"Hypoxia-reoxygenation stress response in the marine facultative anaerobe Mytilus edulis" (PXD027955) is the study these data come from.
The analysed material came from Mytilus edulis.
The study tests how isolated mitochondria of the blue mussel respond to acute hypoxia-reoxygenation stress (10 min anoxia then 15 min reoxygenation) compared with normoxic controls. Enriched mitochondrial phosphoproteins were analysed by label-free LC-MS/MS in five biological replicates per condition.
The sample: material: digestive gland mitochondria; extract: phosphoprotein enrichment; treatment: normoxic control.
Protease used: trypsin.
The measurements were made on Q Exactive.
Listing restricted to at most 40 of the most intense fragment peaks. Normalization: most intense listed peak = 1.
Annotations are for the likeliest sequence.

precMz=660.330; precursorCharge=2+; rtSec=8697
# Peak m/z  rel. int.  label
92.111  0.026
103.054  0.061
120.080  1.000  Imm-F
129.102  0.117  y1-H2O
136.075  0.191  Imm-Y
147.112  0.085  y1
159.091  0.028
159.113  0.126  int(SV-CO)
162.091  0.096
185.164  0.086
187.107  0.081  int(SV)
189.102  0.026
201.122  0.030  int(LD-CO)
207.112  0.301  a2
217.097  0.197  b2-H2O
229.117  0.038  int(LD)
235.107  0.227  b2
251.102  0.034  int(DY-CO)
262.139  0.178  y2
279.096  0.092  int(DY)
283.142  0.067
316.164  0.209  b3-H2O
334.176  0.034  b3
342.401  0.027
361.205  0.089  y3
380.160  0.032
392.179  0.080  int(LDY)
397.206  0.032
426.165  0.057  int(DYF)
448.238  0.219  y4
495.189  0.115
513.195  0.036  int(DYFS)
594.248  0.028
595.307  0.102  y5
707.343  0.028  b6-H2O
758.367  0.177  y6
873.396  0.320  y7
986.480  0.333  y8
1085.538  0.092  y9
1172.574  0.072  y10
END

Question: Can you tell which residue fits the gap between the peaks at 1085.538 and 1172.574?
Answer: The peaks are 87.036 apart, matching serine (S) with residue mass 87.032.

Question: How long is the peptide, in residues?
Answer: Residue count: 11.

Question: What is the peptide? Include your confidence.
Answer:
1) FSVLDYFSVDK	firm, 99%

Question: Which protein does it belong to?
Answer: ADAM17 (MEDL_63361, A0A8S3VAE9), residues 570 to 580.